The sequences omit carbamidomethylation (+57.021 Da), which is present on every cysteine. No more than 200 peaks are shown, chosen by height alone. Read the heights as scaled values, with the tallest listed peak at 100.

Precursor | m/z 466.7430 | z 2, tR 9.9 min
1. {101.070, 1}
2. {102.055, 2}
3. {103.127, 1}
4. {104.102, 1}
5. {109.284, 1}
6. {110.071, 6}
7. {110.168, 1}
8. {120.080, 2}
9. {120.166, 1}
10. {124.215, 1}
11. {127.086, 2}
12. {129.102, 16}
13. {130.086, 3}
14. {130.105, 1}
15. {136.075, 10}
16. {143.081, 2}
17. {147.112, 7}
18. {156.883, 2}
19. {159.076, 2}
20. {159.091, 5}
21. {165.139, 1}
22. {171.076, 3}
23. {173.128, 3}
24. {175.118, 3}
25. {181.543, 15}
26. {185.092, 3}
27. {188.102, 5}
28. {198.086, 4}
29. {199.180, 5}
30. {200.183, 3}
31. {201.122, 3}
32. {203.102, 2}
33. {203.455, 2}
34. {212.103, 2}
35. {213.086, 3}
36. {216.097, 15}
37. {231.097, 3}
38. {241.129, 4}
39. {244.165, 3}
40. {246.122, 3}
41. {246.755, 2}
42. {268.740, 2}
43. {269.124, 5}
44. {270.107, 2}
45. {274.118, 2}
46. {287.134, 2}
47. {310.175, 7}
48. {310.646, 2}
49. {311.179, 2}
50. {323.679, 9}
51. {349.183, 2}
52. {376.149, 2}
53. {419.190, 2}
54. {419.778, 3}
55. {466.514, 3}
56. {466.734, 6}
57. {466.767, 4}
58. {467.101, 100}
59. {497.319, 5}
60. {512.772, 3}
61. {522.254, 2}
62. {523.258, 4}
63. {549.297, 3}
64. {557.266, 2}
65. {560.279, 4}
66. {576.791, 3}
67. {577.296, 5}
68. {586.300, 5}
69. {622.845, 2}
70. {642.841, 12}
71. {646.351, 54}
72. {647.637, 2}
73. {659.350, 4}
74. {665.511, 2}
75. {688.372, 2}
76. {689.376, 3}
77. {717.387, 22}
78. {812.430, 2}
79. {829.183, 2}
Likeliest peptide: NTAPSLSSR [almost certain]
Modifications: none | Formula: C37H65N13O15 | Mass error: -0.9 ppm | Intensity explained: 28% | Bond coverage: 5 of 8 | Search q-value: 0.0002 | Order not fixed by the main ion series: N1-T2, S5-L6
Assignments:
- y1, 175.118
- a2, 188.102
- b2-18, 198.086
- b2, 216.097
- b3-18, 269.124
- b3-17, 270.107
- b3, 287.134
- y6(2+), 323.679
- y3, 349.183
- y5, 549.297
- y6, 646.351
- y7, 717.387

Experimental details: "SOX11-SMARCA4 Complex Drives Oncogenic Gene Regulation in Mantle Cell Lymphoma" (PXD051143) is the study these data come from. The biological source of the sample is Homo sapiens. Recorded for this sample: strain: JVM2; material: nuclear protein extract; genotype: BioID2-SOX11 fusion; treatment: doxycycline 0.1 ug/mL and biotin 50 uM; time: 24 h; extract: streptavidin pull-down of biotinylated proteins. Digestion of the proteins employed trypsin. The instrument was Orbitrap Fusion Lumos, and the fragmentation method was HCD.